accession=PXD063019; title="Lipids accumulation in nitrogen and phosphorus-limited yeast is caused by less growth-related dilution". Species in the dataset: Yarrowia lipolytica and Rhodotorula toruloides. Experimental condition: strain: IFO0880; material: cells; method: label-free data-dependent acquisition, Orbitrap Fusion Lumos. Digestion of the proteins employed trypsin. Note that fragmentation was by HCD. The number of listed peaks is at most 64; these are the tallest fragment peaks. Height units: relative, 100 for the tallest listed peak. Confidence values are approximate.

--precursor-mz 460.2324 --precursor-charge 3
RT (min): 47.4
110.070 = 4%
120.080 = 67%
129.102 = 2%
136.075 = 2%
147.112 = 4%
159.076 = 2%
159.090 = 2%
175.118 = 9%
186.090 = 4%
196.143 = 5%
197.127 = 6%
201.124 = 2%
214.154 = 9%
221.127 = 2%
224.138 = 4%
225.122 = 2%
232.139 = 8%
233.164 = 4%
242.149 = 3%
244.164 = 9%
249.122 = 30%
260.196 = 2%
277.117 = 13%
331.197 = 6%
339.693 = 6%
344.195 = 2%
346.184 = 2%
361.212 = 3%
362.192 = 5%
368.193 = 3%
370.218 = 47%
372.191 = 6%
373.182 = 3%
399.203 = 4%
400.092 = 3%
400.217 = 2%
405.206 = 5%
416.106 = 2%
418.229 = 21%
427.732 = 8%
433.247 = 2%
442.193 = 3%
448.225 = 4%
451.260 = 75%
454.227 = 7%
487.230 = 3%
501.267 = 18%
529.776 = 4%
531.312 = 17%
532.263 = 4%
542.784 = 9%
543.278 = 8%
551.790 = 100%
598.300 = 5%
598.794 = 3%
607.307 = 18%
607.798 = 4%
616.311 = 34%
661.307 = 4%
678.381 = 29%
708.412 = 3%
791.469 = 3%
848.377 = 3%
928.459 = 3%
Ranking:
#1 FETFDHSAIRR	99%
Theoretical neutral mass: 1377.6789 Da; Matched intensity: 56%; Bond coverage: 6 of 10; Cleavage: one end was not made by the enzyme; Residues the ladder does not order: H6-R10
Peaks accounted for: 110.070 -> imm(H) | 120.080 -> imm(F) | 159.076 -> SA internal | 175.118 -> y1 | 249.122 -> a2 | 277.117 -> b2 | 361.212 -> y6-H2O(2+) | 368.193 -> y9(3+) | 370.218 -> y6(2+) | 427.732 -> y7(2+) | 454.227 -> precursor-H2O(3+) | 501.267 -> y8(2+) | 542.784 -> y9-H2O(2+) | 543.278 -> y9-NH3(2+) | 551.790 -> y9(2+) | 607.307 -> y10-H2O(2+) | 607.798 -> y10-NH3(2+) | 616.311 -> y10(2+)